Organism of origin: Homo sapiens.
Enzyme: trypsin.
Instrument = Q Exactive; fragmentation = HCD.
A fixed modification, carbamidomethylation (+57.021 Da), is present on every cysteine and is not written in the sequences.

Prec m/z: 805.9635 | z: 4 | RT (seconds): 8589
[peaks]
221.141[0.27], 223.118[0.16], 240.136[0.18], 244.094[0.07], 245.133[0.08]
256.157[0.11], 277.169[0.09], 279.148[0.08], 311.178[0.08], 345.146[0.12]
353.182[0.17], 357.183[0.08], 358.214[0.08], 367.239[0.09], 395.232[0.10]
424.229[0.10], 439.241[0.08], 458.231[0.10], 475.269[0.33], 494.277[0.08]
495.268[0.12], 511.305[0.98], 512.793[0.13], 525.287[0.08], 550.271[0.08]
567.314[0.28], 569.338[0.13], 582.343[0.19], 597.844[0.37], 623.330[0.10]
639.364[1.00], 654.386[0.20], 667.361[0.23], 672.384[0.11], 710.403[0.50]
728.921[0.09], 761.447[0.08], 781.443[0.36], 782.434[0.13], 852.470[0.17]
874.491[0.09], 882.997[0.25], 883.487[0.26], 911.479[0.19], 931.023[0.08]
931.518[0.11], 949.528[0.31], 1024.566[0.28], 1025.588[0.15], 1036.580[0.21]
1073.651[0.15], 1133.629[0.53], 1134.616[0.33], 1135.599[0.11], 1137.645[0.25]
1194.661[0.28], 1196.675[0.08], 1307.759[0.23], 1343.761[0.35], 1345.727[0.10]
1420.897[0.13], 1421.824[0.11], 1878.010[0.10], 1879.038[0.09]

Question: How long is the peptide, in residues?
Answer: Residues: 33.

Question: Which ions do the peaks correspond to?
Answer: 511.305 -> y5 | 256.157 -> y5++ | 582.343 -> y6 +A | 639.364 -> y7 +G | 710.403 -> y8 +A | 781.443 -> y9 +A | 852.470 -> y10 +A | 949.528 -> y11 +P | 475.269 -> y11++ | 1036.580 -> y12 +S | 1133.629 -> y13 +P | 567.314 -> y13++ | 1343.761 -> y15 +PL | 672.384 -> y15++ | 728.921 -> y16++ +L | 525.287 -> b5 | 667.361 -> b7 +AA | 911.479 -> b9 +PF | 1024.566 -> b10 +L | 512.793 -> b10++ | 1137.645 -> b11 +L | 569.338 -> b11++ | 1194.661 -> b12 +G | 597.844 -> b12++ | 1307.759 -> b13 +L | 654.386 -> b13++ | 761.447 -> b15++ +LT | 882.997 -> b17++ +NE | 494.277 -> y5-NH3 | 874.491 -> b17-NH3++ | 931.023 -> b18-NH3++ | 883.487 -> a9 | 240.136 -> internal AAP | 244.094 -> internal NE | 245.133 -> internal PF | 311.178 -> internal PAAA | 345.146 -> internal TNE | 357.183 -> internal NEL | 358.214 -> internal PFL | 395.232 -> internal PLPS | 458.231 -> internal LTNE | 931.518 -> b18-NH3++ isotope

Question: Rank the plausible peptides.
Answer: {"VRGPDAAPFLLGLLTNELPLPSPAAAGAPPAAR": "99%"}

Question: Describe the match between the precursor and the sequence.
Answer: The error is +14.9 ppm relative to the theoretical m/z of 805.9515.

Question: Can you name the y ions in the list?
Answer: y5, y6, y7, y8, y9, y10, y11, y12, y13, y15 and y16.

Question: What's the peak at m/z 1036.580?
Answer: m/z: 1036.580 | Ion: y12 | Description: the last 12 residues (SPAAAGAPPAAR), charge 1+

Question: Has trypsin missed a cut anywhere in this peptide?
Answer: Number missed: 1, directly after R2.